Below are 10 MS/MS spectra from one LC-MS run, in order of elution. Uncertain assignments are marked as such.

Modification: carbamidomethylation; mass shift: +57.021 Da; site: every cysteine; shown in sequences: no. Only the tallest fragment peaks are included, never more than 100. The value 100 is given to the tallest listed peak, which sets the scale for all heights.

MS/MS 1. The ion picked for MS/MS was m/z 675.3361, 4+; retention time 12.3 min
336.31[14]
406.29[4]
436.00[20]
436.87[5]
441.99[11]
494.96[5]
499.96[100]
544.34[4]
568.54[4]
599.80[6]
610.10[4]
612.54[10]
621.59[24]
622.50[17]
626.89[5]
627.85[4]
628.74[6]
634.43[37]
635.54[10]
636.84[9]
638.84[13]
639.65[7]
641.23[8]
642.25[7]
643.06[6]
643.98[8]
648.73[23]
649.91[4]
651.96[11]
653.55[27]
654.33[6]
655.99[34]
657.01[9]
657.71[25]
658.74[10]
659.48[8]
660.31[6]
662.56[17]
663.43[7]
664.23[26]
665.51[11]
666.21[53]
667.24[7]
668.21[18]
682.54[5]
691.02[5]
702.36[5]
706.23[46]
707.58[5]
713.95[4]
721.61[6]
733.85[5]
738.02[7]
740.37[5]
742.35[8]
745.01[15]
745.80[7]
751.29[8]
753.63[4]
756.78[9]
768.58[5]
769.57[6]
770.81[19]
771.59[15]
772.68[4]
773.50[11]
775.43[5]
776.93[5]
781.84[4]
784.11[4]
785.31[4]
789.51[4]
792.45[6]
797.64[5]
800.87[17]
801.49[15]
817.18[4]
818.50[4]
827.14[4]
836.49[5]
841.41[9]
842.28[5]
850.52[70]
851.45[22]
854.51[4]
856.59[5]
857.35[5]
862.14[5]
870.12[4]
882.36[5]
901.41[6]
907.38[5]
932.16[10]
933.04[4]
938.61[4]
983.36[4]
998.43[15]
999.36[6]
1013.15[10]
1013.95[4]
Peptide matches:
- SEAQKPSEKGEVGSEGVPPAAEEEKK selected as M+1 | 0.99
Assignments: 499.96: y9^2, 544.34: b5, 641.23: b6, 662.56: y5, 663.43: y5+i, 664.23: b13^2, 800.87: b16^2, 841.41: b17-H2O^2, 850.52: b17^2, 857.35: b8, 901.41: y8, 998.43: y9, 999.36: y9+i

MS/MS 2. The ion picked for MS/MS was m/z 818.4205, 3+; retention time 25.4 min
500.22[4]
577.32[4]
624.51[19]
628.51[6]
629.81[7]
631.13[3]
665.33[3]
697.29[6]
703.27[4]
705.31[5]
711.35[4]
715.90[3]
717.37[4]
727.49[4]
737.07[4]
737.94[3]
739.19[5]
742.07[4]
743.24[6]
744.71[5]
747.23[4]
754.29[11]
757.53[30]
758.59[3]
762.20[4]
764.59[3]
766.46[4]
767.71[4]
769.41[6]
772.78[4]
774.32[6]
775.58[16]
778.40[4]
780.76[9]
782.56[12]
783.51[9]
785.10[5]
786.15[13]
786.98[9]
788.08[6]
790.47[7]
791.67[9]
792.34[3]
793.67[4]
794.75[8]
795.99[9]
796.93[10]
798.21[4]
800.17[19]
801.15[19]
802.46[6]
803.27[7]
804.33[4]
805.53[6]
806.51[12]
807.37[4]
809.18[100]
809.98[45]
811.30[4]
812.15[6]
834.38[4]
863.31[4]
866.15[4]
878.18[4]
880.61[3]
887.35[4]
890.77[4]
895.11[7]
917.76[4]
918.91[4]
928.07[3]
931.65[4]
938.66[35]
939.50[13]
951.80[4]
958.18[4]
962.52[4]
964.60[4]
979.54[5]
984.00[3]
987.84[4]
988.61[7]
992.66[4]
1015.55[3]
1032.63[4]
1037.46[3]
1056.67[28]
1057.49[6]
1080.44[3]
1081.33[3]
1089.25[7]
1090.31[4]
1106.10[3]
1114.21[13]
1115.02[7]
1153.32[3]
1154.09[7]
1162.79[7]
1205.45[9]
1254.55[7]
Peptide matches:
- KPDHVPISSEDERNAIFQLEK selected as M+1 | 0.95
Assignments: 577.32: b5, 624.51: y10^2, 775.58: y20^3, 938.66: y16^2, 962.52: y8, 1056.67: y18^2, 1114.21: y19^2, 1205.45: b11

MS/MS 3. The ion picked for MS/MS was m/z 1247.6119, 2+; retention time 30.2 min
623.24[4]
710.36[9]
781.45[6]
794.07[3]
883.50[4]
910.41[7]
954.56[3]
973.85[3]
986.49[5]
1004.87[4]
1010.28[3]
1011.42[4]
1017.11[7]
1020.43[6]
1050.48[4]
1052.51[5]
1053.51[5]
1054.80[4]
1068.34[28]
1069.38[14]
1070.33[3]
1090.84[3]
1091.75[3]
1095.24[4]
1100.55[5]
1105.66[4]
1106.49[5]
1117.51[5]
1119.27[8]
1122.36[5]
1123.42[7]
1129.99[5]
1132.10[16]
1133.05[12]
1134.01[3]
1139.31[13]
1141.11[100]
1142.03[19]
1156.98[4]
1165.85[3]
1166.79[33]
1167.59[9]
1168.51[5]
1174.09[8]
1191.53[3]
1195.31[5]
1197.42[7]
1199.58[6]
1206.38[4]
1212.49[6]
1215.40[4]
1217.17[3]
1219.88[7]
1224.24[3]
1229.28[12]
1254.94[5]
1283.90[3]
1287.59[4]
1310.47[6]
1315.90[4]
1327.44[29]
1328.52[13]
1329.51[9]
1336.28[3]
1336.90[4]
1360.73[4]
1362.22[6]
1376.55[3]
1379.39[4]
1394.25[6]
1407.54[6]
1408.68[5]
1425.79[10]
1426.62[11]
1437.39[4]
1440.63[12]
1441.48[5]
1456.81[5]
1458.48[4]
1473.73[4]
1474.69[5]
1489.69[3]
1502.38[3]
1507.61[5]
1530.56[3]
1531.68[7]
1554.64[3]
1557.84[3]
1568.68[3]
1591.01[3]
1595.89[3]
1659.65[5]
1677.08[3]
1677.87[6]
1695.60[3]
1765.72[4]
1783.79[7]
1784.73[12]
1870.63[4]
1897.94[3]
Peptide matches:
- VIPATDLSQQISTAGTEASGTGNM(+15.99)K selected as M+1 | 0.99
Assignments: 623.24: y6, 710.36: b7 or y7, 781.45: y8, 910.41: y9, 1011.42: y10, 1050.48: y11-H2O, 1068.34: y11, 1069.38: y11+i, 1132.10: y23-H2O^2, 1139.31: y12, 1141.11: y23^2, 1166.79: b11, 1327.44: y14, 1328.52: y14+i, 1425.79: b14, 1440.63: y15, 1441.48: y15+i, 1568.68: y16

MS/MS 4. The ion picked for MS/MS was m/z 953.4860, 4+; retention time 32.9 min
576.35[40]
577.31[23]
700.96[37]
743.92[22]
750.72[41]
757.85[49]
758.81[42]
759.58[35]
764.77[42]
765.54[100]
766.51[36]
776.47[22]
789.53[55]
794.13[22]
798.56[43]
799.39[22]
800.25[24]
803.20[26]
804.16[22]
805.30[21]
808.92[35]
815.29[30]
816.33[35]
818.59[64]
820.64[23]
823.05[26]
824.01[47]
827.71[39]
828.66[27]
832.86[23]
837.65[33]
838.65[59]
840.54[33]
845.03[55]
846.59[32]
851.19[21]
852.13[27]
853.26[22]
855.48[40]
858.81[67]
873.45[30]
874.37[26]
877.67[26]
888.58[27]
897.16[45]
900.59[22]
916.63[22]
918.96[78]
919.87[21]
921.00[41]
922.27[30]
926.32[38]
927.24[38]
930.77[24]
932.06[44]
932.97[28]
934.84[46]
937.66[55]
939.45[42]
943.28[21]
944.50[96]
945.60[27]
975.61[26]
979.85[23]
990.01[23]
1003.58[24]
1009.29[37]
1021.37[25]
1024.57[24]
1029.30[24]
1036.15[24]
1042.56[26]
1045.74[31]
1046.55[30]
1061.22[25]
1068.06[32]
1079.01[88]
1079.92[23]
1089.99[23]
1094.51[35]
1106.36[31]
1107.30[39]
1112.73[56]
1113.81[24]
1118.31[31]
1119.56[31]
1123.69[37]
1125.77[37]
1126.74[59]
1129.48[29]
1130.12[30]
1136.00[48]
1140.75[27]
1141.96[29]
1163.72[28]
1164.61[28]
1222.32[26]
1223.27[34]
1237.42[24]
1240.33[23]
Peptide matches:
- RAPSVANVGSHCDLSLKIPEISIQDM(+15.99)TAQVTSPSGK selected as M+1 | 0.65
- RAPSVANVGSHCDLSLKIP(+15.99)EISIQDMTAQVTSPSGK selected as M+1 | 0.10
Same sequence; the site is what is uncertain.
Assignments, taking the likeliest candidate: 576.35: y6, 776.47: b15^2, 897.16: b17^2 or b25^3, 939.45: b10, 975.61: y10, 1130.12: y21^2, 1223.27: b23^2, 1237.42: y12

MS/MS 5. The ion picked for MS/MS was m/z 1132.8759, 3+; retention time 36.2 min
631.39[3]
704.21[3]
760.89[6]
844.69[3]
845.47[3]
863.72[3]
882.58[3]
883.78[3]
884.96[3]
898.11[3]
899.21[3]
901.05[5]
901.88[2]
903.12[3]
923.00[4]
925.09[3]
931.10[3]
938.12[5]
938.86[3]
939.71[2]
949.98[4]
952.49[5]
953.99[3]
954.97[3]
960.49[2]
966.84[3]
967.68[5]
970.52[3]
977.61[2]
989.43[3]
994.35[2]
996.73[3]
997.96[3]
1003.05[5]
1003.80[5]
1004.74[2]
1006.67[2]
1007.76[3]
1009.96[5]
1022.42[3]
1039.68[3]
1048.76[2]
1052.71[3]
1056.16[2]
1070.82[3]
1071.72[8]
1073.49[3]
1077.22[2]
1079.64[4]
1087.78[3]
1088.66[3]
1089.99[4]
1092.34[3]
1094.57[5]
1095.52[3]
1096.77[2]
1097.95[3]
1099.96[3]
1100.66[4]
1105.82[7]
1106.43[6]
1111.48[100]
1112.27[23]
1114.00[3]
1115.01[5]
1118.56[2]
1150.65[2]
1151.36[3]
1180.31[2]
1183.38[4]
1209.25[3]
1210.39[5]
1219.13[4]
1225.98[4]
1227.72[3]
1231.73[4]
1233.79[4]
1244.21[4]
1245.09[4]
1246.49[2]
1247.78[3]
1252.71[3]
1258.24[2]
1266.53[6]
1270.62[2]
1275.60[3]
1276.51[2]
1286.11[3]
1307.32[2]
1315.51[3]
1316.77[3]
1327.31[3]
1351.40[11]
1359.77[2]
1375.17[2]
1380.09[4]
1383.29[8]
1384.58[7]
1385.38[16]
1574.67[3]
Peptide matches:
- LQEEM(+15.99)VQREEAESTLQSFRQDVDNASLAR selected as M+1 | 0.70
Assignments: 631.39: y6, 960.49: y9, 1071.72: y10-NH3, 1359.77: b11, 1383.29: b23^2

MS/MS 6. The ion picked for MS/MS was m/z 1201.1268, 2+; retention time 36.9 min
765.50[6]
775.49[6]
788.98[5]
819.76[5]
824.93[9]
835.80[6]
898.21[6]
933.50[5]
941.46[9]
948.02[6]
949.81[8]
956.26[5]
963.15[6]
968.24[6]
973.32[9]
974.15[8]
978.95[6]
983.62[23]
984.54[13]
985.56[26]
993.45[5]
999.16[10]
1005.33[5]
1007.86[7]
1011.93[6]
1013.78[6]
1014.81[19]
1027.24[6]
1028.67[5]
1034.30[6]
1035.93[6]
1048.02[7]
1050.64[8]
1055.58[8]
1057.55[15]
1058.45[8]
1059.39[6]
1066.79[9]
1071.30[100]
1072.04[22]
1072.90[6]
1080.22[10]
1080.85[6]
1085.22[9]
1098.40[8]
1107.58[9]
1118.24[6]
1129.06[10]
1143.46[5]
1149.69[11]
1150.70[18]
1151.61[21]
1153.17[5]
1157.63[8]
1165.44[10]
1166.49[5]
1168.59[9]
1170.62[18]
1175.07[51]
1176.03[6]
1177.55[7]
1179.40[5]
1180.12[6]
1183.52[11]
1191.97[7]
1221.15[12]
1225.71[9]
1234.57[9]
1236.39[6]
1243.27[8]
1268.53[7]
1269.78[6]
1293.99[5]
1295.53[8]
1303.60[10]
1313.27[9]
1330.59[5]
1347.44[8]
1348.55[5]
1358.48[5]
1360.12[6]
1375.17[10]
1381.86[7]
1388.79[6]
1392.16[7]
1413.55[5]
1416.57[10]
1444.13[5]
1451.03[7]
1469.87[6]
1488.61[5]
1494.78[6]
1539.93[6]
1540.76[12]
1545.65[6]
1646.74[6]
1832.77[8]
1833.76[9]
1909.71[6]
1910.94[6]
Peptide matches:
- LAVFHGETEIQNQTDLLSLSGK selected as M+1 | 0.90
Assignments: 933.50: y9, 985.56: y18^2, 999.16: b18^2, 1055.58: b19^2, 1157.63: y11-H2O, 1225.71: b11, 1303.60: y12, 1416.57: y13, 1540.76: a14, 1646.74: y15, 1832.77: y17, 1833.76: y17+i

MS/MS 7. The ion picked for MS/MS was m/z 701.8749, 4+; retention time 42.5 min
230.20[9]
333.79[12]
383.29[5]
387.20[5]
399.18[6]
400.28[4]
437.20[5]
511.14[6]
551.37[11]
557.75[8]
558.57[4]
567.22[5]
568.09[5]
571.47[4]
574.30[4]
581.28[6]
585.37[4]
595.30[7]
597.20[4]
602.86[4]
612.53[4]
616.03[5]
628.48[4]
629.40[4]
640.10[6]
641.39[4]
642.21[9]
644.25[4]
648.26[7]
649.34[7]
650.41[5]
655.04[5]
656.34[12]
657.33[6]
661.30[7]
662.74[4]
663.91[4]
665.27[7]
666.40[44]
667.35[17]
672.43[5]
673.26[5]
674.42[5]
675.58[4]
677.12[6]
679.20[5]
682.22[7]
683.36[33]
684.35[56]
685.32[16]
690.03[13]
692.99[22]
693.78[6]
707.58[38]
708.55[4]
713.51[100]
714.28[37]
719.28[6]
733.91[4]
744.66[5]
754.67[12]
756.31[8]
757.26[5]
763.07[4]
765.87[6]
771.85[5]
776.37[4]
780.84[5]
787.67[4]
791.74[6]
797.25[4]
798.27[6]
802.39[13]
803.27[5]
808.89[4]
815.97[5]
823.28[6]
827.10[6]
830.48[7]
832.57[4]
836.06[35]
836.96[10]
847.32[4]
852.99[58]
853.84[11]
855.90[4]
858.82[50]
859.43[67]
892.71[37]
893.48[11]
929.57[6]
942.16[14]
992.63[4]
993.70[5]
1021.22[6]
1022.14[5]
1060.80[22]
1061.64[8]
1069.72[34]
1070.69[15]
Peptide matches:
- TKPPLEPGTVLYEAELSQFAEDIKK selected as M+1 | 0.90
Assignments: 230.20: b2, 333.79: b6^2, 557.75: y14^3, 666.40: b6, 667.35: b6+i, 690.03: y12^2, 713.51: b13^2 or y19^3, 754.67: y13^2, 802.39: b8-H2O, 803.27: b8-H2O+i, 836.06: y14^2, 858.82: y23^3, 892.71: y15^2, 942.16: y16^2, 1060.80: y19-H2O^2, 1069.72: y19^2

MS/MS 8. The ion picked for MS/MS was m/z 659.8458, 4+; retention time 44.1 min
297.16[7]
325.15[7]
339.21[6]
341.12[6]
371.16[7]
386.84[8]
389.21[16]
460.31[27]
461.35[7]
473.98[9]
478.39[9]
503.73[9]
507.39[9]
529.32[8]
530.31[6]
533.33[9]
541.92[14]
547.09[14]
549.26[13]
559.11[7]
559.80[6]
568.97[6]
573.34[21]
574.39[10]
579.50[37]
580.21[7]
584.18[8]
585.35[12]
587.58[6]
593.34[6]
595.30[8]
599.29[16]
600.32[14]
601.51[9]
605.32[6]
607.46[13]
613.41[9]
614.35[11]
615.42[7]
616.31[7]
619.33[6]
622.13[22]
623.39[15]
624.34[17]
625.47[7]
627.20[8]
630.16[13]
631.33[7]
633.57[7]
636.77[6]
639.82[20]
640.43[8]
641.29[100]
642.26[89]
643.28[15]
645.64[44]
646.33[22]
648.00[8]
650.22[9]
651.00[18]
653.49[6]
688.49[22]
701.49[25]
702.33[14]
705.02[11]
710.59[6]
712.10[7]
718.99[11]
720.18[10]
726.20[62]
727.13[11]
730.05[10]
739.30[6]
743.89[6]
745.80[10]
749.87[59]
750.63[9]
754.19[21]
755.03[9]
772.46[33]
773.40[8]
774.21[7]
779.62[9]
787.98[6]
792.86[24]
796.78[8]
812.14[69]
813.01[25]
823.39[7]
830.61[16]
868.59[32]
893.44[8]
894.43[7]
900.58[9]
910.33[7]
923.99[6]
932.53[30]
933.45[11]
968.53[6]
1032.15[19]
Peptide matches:
- KLDGEASDLHEQIADLQAQIAELK selected as M+1 | 0.99
Assignments: 339.21: b3-H2O, 389.21: y3, 460.31: y4, 461.35: y4+i, 573.34: y5, 574.39: y5+i, 579.50: b16^3, 614.35: b6, 645.64: b18^3 or y17^3, 701.49: y6, 702.33: y6+i, 718.99: b13^2, 726.20: b20^3, 749.87: b21^3, 772.46: y7, 773.40: y7+i, 812.14: b15^2, 868.59: b16^2, 900.58: y8, 932.53: b17^2, 1032.15: b19^2

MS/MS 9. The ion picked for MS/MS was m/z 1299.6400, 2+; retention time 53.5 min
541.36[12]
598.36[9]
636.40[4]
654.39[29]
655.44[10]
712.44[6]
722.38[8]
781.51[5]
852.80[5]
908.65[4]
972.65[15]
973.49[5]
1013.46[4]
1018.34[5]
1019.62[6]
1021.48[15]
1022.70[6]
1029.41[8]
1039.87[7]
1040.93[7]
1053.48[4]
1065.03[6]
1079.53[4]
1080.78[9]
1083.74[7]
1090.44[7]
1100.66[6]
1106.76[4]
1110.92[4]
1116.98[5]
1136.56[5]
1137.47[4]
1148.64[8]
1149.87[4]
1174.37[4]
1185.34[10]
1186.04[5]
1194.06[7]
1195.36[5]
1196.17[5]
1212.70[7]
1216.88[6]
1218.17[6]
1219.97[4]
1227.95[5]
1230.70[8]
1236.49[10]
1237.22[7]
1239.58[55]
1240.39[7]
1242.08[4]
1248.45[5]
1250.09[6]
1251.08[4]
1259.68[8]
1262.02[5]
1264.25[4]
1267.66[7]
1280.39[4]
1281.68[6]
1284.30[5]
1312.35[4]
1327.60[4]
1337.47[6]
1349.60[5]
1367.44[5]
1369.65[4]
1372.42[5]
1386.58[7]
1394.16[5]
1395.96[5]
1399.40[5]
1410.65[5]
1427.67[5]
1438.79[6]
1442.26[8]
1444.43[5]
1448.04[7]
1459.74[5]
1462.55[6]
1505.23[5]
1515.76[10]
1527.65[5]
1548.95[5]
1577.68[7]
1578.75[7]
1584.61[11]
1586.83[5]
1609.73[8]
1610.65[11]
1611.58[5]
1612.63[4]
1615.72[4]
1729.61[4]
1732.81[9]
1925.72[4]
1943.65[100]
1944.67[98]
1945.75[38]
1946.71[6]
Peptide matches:
- LDQIAIPDFGTGAM(+15.99)ENWGLITYR selected as M+1 | 0.90
Assignments: 541.36: b5, 636.40: b6-H2O, 654.39: b6, 655.44: b6+i, 722.38: y6, 908.65: y7, 972.65: y17^2, 1013.46: b9, 1029.41: y18^2, 1053.48: b10-NH3, 1185.34: y21^2, 1369.65: y11, 1527.65: y13, 1584.61: y14, 1943.65: y17, 1944.67: y17+i

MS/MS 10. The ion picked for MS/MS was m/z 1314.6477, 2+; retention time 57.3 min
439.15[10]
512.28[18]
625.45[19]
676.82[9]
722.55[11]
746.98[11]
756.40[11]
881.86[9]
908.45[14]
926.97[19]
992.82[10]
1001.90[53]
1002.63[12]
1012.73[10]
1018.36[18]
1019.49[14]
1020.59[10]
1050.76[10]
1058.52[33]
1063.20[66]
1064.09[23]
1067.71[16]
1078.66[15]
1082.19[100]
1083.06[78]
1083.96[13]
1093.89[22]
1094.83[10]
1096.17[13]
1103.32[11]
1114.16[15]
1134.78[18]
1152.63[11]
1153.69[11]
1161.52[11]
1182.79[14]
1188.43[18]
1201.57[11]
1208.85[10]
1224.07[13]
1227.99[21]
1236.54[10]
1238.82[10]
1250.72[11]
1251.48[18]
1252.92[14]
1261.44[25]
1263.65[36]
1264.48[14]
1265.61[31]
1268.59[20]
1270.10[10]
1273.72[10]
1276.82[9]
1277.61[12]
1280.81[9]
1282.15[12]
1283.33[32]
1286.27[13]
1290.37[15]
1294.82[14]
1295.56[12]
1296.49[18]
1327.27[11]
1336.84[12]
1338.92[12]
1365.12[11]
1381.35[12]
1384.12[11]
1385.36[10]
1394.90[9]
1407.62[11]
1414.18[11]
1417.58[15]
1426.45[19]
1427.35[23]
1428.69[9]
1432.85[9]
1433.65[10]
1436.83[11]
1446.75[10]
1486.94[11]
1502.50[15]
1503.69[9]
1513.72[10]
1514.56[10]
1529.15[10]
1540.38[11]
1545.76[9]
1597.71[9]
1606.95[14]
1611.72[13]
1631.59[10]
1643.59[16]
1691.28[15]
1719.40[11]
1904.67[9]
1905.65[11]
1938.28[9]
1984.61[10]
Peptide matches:
- LDLVAIPDFESGAM(+15.99)EN(+0.98)WGLITYR selected as M+1 | 0.60
Assignments: 439.15: y3, 512.28: b5, 625.45: b6, 722.55: b7 or y6, 908.45: y7, 1001.90: y17^2, 1058.52: y18^2, 1093.89: y19^2, 1152.63: y9, 1643.59: y14

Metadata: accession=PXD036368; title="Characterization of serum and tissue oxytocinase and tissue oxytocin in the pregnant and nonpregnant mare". The biological source of the sample is Equus caballus. Proteins were subjected to digestion with trypsin. The measurements were made on Orbitrap Fusion. Low-resolution MS/MS; allow 0.5 m/z on fragment masses.